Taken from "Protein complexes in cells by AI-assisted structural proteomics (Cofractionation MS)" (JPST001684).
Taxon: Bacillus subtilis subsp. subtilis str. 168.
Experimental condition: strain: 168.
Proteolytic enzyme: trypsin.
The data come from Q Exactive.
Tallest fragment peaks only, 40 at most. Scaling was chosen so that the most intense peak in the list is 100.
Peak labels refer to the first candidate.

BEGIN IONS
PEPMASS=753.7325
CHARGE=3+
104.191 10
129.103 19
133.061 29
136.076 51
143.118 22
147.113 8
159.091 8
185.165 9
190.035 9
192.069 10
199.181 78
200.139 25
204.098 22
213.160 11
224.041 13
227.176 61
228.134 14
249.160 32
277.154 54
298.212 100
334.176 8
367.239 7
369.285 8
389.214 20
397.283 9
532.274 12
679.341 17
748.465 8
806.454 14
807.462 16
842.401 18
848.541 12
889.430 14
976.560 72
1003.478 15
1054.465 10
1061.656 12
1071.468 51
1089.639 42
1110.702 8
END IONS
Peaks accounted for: 147.113 y1+ | 389.214 y4+ | 532.274 y5+ | 679.341 y6+ | 842.401 y7+ | 1071.468 y9+ | 367.239 b3+ | 806.454 b8+ | 976.560 b10+ | 1089.639 b11+ | 129.103 y1-H2O+ | 889.430 y17-H2O++ | 228.134 internal-VGA | 136.076 imm(Y)
Peptide: LPRPVGADLGLVNDYFE(me)GGQK
How sure: probable
Modifications: methylation on E17 | Formula: C102H159N27O31 | Precursor mass error: +2.7 ppm | Matched intensity: 38% | Bond coverage: 10 of 20 | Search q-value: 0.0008 | Precursor neutral mass: 2258.176 Da | Order taken from the database: L1-R3, P4-D8, L9-G10, N13-D14, G18-Q20